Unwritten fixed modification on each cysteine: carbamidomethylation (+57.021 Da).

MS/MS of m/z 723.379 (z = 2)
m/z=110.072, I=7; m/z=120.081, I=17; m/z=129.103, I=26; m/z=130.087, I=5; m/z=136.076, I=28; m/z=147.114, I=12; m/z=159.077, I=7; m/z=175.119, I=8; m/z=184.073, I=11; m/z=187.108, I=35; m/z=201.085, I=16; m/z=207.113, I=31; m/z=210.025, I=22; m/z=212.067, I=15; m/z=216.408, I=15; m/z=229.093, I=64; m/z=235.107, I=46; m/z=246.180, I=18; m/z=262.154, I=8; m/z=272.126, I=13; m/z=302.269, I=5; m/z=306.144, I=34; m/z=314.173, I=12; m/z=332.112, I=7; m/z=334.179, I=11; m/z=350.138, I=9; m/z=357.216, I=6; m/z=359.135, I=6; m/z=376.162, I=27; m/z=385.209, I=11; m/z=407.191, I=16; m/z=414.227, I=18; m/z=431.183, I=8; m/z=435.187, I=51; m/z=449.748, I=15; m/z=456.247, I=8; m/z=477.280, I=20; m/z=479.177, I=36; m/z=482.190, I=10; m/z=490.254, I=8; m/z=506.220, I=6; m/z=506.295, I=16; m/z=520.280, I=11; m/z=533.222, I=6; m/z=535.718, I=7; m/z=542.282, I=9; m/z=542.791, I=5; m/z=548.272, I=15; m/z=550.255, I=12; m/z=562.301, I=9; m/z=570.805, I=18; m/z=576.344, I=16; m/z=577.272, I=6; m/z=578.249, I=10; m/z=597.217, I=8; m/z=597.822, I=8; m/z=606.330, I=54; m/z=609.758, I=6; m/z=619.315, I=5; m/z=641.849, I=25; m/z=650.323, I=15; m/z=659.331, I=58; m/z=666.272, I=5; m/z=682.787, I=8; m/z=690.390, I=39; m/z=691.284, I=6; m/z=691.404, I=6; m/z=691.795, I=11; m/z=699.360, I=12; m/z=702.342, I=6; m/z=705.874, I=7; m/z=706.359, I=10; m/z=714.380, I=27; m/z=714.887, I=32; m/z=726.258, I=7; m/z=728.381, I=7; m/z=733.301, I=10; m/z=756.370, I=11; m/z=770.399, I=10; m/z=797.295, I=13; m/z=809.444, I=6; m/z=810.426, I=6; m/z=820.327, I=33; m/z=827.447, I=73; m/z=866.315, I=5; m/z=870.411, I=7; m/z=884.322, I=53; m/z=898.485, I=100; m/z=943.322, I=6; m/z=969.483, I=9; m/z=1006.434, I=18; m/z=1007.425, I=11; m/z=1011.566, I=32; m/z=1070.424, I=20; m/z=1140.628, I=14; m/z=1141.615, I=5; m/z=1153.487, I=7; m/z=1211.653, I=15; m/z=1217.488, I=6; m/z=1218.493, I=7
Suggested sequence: YAAEIAHNVSSRK
Certainty: secure
Other candidates: -
Modifications: none
Matched intensity: 56%
Backbone bonds with an ion: 10 of 12
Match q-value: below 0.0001
Measured neutral mass: 1444.743 Da
Order taken from the database: S10-R12
Labelled peaks:
110.07,imm H
129.10,y1-H2O
130.09,y1-NH3
136.08,imm Y
147.11,y1
187.11,internal-VS
201.09,internal-AE
207.11,a2
235.11,b2
272.13,internal-AAE
306.14,b3
314.17,internal-AEI
385.21,internal-AAEI
407.19,a4
414.23,y7(2+)
435.19,b4
449.75,y8(2+)
477.28,y4
506.30,y9(2+)
520.28,a5
548.27,b5
562.30,y10-NH3(2+)
570.81,y10(2+)
576.34,y5
597.82,y11-NH3(2+)
606.33,y11(2+)
619.32,b6
641.85,y12(2+)
650.32,b12(2+)
690.39,y6
714.38,prec-H2O(2+)
714.89,prec-H2O(2+)+i
756.37,b7
809.44,y7-H2O
810.43,y7-NH3
827.45,y7
870.41,b8
898.49,y8
969.48,b9
1011.57,y9
1140.63,y10
1211.65,y11

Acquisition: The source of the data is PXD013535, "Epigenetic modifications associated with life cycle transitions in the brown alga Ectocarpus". The sample was sourced from Ectocarpus siliculosus. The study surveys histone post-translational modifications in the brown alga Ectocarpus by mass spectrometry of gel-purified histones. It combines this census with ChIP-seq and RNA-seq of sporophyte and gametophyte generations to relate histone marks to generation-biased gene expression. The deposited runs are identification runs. Sample details: strain: Ec32; material: histones from isolated nuclei; extract: acid-extracted histones, SDS-PAGE gel band, protease digest. The digestion used trypsin. Instrument used: Q Exactive HF-X. Fragmentation used: HCD.